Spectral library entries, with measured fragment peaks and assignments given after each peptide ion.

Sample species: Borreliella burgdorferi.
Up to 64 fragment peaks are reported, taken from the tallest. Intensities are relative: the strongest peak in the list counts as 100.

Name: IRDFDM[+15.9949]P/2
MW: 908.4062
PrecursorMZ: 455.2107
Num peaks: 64
84.045 2
84.081 10
86.097 23 L/I immonium
102.055 3
110.072 8
116.071 67 y1
120.081 9 F immonium
129.103 11
130.087 2
132.081 5
136.076 3
141.102 3
147.113 3
156.114 1
167.093 4
171.077 2
173.129 2
177.103 14
181.098 2
182.045 5
199.108 2 y2-CH4SO
201.124 6
212.103 1
235.108 2
252.651 2
253.167 7 b2-NH3
263.070 2 int DM[+15.9949]
263.105 3 y2
270.193 4 b2
288.170 2
324.131 2
324.162 6 b5²⁺
342.678 4
351.683 2
356.675 4
365.680 10
368.194 2 b3-NH3
385.220 7 b3
414.207 20
415.202 2
423.212 58 precursor-CH4SO²⁺
458.730 1
488.262 2
504.294 4 a4
510.195 2
532.289 5 b4
534.232 2 int RDFD
549.316 9
575.331 4
576.231 4 y5-CH4SO
617.268 2
629.305 2 b5-H2O
630.294 2 b5-NH3
647.316 100 b5
681.267 3
686.365 2
702.358 2
703.362 3
715.306 2
730.353 14 b6-CH4SO
748.362 5
794.351 16 b6
803.369 5
916.452 1
Reliability: 99%

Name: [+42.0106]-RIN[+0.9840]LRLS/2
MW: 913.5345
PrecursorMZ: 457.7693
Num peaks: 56
84.045 1
84.081 5
86.097 15 L/I immonium
102.055 2
110.072 1
112.087 2 R-NH3 immonium
116.071 2
120.081 3
126.092 2
129.103 7
130.087 1
136.076 2
147.113 2
153.103 2
155.082 1
158.093 2
171.113 42
175.119 10
178.209 2
181.098 27
185.165 4
187.145 6
197.129 2
199.108 31
201.124 2 y2-H2O
213.160 3
215.140 6
229.119 3 int IN[+0.9840]
243.135 1
245.125 6
262.152 5
283.145 1
294.182 16
312.193 10
314.208 2
342.204 5 int IN[+0.9840]L
358.210 4 y3-NH3
375.236 17 y3
383.267 3
411.262 2
443.252 3
486.269 3
487.254 2
504.280 40
540.305 1
585.338 2 y5-H2O
586.323 1 y5-NH3
603.348 68 y5
698.422 2 y6-H2O
699.413 1
716.432 100 y6
773.455 4
783.438 1
799.470 7
817.480 95
827.465 10
Reliability: 90%